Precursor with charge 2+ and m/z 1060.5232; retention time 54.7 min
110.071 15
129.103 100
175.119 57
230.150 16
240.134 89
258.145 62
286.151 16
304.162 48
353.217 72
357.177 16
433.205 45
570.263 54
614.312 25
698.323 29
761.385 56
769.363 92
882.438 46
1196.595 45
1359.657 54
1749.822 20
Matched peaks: y1+ = 175.119, y2+ = 304.162, y3+ = 433.205, y4+ = 570.263, y5+ = 698.323, y6+ = 769.363, y7+ = 882.438, y10+ = 1196.595, y11+ = 1359.657, y14+ = 1749.822, b2+ = 258.145, b5+ = 614.312, b6+ = 761.385, y2-H2O+ = 286.151, b2-H2O+ = 240.134, b3-H2O+ = 353.217, a1+ = 129.103, a2+ = 230.150, internal LEN = 357.177, immonium H = 110.071
Interpretation: (+57.02)-VTLENFYSNLIAQHEER [75%]

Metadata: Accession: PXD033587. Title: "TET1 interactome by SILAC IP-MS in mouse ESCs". Organism: Mus musculus. Recorded for this sample: material: embryonic stem cells; silac mix: Tet1 FLAG IP (light) vs empty vector IP (heavy). Proteins were proteolysed with trypsin. Setup: LTQ Orbitrap Velos, HCD.